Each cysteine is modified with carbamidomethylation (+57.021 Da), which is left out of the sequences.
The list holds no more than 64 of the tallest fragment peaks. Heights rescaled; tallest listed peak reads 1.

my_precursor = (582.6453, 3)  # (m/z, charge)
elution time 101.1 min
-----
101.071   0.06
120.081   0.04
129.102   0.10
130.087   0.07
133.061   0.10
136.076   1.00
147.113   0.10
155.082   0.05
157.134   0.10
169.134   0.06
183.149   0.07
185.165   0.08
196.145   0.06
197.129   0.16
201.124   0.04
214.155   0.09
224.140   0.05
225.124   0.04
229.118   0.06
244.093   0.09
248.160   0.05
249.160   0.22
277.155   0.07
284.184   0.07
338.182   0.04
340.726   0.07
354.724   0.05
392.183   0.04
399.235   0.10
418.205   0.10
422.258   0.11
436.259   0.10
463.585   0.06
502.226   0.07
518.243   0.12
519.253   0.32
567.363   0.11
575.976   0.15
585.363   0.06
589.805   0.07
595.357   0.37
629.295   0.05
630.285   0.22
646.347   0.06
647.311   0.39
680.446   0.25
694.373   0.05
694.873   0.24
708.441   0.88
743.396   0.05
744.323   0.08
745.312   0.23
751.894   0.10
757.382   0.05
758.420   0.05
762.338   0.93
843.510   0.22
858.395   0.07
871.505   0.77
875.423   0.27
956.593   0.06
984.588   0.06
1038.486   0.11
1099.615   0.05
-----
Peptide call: LERPVIYIDQTREN [99%]
Modifications: none
Molecular formula: C76H124N22O25
Calculated monoisotopic mass: 1744.9108 Da
Precursor error: +1.9 ppm
Intensity explained: 78%
Protein match: Amine oxidase [flavin-containing] B (MAOB, P27338)
Location: 231-244
Organism: Homo sapiens
Measured neutral mass: 1744.914 Da
Interpreted peaks: 136.076 imm. Y | 762.338 y(6) | 708.441 b(6) | 871.505 b(7) | 647.311 y(5) | 595.357 b(5) | 519.253 y(4) | 875.423 y(7) | 680.446 a(6) | 745.312 y(6)-NH3 | 843.510 a(7) | 249.160 internal IY-CO | 630.285 y(5)-NH3 | 197.129 internal PV | 1038.486 y(8) | 567.363 a(5) | 133.061 y(1) | 399.235 b(3) | 418.205 y(3) | 436.259 b(7)(2+) | 244.093 y(2)-H2O | 744.323 y(6)-H2O | 858.395 y(7)-NH3 | 502.226 y(4)-NH3 | 277.155 internal IY | 229.118 internal ID | 956.593 a(8) | 169.134 internal PV-CO | 984.588 b(8) | 101.071 imm. Q | 1099.615 b(9) | 629.295 y(5)-H2O | 743.396 y(12)-H2O(2+) | 354.724 b(6)(2+) | 201.124 internal ID-CO | 225.124 b(2)-H2O | 392.183 internal YID

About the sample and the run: Sample: Homo sapiens. Which fragmentation method? HCD.